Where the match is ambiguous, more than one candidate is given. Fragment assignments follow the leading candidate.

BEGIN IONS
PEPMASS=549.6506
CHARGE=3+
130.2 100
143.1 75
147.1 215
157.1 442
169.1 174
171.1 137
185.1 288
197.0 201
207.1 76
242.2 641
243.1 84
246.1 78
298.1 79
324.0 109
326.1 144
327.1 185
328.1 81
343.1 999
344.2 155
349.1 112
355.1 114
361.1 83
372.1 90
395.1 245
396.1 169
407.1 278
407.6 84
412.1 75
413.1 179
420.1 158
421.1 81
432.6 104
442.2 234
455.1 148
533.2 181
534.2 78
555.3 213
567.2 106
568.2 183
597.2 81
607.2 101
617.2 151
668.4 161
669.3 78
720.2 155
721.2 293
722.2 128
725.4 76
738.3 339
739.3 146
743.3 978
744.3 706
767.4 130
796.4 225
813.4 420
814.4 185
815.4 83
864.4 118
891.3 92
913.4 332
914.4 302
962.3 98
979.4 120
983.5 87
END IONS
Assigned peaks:
- 147.1: y1+
- 207.1: b3++
- 246.1: y2+
- 343.1: y3+
- 395.1: b3-H2O+
- 413.1: b3+
- 442.2: y4+
- 455.1: b9++ or y9++
- 555.3: y5+
- 567.2: b5+
- 607.2: b6-NH3+
- 668.4: y6+
- 669.3: y6+ iso1
- 721.2: b7-NH3+
- 722.2: b7-NH3+ iso1
- 738.3: b7+
- 739.3: b7+ iso1
- 796.4: y8+
- 979.4: b10+
Candidate: QFHPGGNLGALLVPVK
Certainty: 99%
Modifications: none
Elemental formula: C77H123N21O19
Calculated monoisotopic mass: 1645.9304 Da
Precursor error: -0.3 ppm
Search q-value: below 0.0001
Species: Trichodesmium erythraeum
Order not fixed by the main ion series: Q1-H3, P4-G5, G6-N7, G9-A10

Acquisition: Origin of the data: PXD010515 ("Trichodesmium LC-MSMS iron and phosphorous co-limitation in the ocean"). Sample source (organism): Trichodesmium erythraeum IMS101. Experimental condition: strain: IMS101. Digestion: trypsin. Mass spectrometer: Orbitrap Fusion. Fragment m/z values are accurate only to about 0.5.